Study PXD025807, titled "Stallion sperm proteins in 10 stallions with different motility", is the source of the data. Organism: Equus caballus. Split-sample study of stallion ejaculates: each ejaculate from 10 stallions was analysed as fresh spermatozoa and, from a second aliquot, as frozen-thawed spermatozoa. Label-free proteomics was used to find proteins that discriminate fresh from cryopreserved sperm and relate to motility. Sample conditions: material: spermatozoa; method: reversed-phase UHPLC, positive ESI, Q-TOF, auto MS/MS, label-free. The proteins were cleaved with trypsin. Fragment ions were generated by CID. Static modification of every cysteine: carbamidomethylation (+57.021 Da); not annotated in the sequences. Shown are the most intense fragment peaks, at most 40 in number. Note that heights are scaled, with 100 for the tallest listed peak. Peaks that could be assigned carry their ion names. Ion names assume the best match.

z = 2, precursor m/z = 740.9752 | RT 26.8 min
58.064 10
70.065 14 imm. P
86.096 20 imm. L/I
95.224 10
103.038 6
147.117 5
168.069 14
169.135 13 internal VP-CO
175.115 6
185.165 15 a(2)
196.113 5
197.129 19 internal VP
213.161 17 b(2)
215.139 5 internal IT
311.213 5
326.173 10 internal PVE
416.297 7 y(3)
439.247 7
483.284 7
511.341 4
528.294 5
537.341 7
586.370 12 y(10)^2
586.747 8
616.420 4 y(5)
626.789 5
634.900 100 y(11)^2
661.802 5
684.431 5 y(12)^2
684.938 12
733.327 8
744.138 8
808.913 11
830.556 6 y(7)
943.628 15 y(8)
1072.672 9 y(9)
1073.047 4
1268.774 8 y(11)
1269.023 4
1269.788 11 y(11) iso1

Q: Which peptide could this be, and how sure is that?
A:
1. IVPVEITISLLKR | 0.99

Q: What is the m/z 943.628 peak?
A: Peak m/z 943.628 -> y(8): the last 8 residues (ITISLLKR), charge 1+.

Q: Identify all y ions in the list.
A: y3, y5, y7, y8, y9, y10, y11 and y12.

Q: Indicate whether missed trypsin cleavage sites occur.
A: Yes: after K12 (1 in all).